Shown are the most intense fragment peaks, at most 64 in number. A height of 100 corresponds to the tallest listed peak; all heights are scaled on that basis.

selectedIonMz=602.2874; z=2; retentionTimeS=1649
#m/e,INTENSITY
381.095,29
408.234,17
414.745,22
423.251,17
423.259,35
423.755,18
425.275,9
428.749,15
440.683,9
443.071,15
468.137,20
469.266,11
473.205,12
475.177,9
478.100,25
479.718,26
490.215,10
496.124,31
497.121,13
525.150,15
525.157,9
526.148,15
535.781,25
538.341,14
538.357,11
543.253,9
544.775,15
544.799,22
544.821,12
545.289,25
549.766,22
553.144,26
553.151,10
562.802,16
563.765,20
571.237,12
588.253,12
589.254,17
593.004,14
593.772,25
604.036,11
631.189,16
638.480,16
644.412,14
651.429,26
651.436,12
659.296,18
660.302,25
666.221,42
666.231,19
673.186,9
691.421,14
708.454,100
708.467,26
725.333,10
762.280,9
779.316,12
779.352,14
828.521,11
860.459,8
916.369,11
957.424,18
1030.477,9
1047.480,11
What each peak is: y3-NH3 (408.234), y7-NH3++ (414.745), y7++ (423.259), b3 (496.124), a4 (525.150), y4 (538.341), y8++ (544.775), b4 (553.144), parent-NH3++ (593.772), y5 (651.429), b5 (666.231), y6-NH3 (691.421), y6 (708.454), b6 (779.316), b7 (916.369)
Possible sequences: {"DY[Phospho]HGLIHIR": "very high, 99%"}
Chemical formula: C51H79N16O16P
Precursor mass error: +0.4 ppm
Matched intensity: 33%
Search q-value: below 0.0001
Organism: Homo sapiens
Observed mass: 1202.560 Da
Order taken from the database: I8-R9

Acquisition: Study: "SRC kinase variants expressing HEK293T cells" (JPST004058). The sample under study is from Homo sapiens. The protease here was trypsin.